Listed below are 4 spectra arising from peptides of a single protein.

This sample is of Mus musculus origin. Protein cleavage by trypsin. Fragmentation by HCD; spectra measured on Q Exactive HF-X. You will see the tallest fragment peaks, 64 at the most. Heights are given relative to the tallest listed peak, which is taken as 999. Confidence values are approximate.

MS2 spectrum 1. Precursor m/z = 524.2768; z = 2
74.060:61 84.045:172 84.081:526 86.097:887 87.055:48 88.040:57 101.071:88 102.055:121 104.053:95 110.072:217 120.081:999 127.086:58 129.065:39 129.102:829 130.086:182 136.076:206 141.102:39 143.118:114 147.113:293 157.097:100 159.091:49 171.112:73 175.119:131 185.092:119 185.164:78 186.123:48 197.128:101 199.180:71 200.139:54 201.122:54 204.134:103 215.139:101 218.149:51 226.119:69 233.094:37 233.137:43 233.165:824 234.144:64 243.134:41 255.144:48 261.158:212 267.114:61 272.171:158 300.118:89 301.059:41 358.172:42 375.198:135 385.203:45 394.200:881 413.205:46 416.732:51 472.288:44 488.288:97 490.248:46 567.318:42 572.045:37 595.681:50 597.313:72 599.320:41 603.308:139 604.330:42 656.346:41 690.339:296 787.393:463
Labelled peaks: 147.113 = y1 | 204.134 = y2 | 375.198 = y4 | 603.308 = y6 | 690.339 = y7 | 394.200 = y8^2 | 261.158 = b2 | 787.393 = b7 | 129.102 = y1-H2O | 130.086 = y1-NH3 | 186.123 = y2-H2O | 358.172 = y4-NH3 | 233.165 = a2 | 157.097 = internal-PS-CO | 185.092 = internal-PS | 300.118 = internal-PSD | 413.205 = internal-LPSD | 84.081 = imm K-NH3 | 86.097 = imm L/I | 87.055 = imm N | 88.040 = imm D | 120.081 = imm F
Best match: FLPSDINGGK (confidence 0.99)

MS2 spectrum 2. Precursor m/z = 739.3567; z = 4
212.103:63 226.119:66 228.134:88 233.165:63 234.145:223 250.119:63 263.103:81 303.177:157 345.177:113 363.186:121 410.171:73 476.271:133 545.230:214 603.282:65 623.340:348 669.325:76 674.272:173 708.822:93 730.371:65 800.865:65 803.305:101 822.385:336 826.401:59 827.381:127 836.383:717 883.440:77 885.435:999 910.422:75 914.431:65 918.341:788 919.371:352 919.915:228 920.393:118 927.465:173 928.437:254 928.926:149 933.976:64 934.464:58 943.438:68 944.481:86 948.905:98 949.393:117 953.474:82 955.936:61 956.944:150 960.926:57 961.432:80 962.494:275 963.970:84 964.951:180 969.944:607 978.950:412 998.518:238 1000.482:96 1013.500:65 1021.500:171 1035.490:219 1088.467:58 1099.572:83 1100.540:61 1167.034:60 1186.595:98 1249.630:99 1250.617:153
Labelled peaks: 234.145 = y2 | 363.186 = y3 | 476.271 = y4 | 623.340 = y5 | 885.435 = y7 | 998.518 = y8 | 1099.572 = y9 | 1186.595 = y10 | 933.976 = y17^2 | 962.494 = y18^2 | 914.431 = y25^3 | 545.230 = b5 | 674.272 = b6 | 803.305 = b7 | 918.341 = b8 | 708.822 = b13^2 | 800.865 = b15^2 | 836.383 = b16^2 | 928.437 = b18^2 | 978.950 = b19^2 | 1035.490 = b20^2 | 345.177 = y3-H2O | 669.325 = y12-NH3^2 | 827.381 = b16-H2O^2 | 919.915 = b18-NH3^2 | 969.944 = b19-H2O^2 | 263.103 = internal-FD | 410.171 = internal-FDF
Best match: GRSEDEEDLGTARPSAPSTLFDFLESK (confidence 0.99)

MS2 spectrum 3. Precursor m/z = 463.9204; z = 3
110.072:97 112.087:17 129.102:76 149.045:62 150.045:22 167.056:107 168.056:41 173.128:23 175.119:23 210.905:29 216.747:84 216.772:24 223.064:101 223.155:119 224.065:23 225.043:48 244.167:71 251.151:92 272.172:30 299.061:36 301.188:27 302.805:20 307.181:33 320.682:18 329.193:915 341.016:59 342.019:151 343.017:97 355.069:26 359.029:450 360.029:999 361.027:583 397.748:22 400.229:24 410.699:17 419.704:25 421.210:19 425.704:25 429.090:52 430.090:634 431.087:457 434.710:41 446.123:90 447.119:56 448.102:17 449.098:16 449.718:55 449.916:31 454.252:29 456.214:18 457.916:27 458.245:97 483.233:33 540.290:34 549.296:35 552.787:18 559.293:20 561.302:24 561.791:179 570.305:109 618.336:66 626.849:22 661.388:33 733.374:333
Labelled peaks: 175.119 = y1 | 272.172 = y2 | 400.229 = y3 | 329.193 = y5^2 | 570.305 = y9^2 | 626.849 = y10^2 | 251.151 = b2 | 733.374 = b6 | 320.682 = y5-NH3^2 | 561.302 = y9-H2O^2 | 561.791 = y9-NH3^2 | 223.155 = a2 | 457.916 = precursor-H2O^3 | 458.245 = precursor-NH3^3 | 483.233 = internal-PRND | 110.072 = imm H | 112.087 = imm R-NH3
Best match: HLPRNDTRQPR (confidence 0.99)

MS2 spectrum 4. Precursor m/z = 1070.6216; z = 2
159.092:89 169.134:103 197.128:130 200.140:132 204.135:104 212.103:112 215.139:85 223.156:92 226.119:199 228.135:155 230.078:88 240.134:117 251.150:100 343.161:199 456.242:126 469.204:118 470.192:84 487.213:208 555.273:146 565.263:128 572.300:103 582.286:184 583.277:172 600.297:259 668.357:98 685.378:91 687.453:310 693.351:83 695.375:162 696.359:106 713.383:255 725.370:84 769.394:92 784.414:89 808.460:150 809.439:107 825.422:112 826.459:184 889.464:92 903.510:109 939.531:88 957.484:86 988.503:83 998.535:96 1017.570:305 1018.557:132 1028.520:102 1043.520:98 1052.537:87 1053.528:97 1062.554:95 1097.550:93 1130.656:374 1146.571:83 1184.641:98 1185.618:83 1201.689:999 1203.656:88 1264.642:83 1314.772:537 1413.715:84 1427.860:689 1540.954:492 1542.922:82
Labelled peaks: 204.135 = y2 | 687.453 = y6 | 1017.570 = y9 | 1130.656 = y10 | 1201.689 = y11 | 1314.772 = y12 | 1427.860 = y13 | 1540.954 = y14 | 487.213 = b5 | 600.297 = b6 | 713.383 = b7 | 826.459 = b8 | 240.134 = b3-H2O | 469.204 = b5-H2O | 470.192 = b5-NH3 | 582.286 = b6-H2O | 583.277 = b6-NH3 | 695.375 = b7-H2O | 696.359 = b7-NH3 | 808.460 = b8-H2O | 809.439 = b8-NH3 | 572.300 = a6 | 197.128 = internal-TI-H2O | 200.140 = internal-IN-CO | 215.139 = internal-TI | 228.135 = internal-IN | 230.078 = internal-ND | 343.161 = internal-IND | 456.242 = internal-INDI
Best match: GSINDIILIALNTDLRTIGK (confidence 0.99)

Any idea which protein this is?
Tudor domain-containing protein 3 (Tdrd3, Q91W18).

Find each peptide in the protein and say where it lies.
GSINDIILIALNTDLRTIGK (31-50), FLPSDINGGK (52-61), GRSEDEEDLGTARPSAPSTLFDFLESK (347-373), HLPRNDTRQPR (412-422).

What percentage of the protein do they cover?
The sequence coverage is 68 of 743 residues, equal to 9%.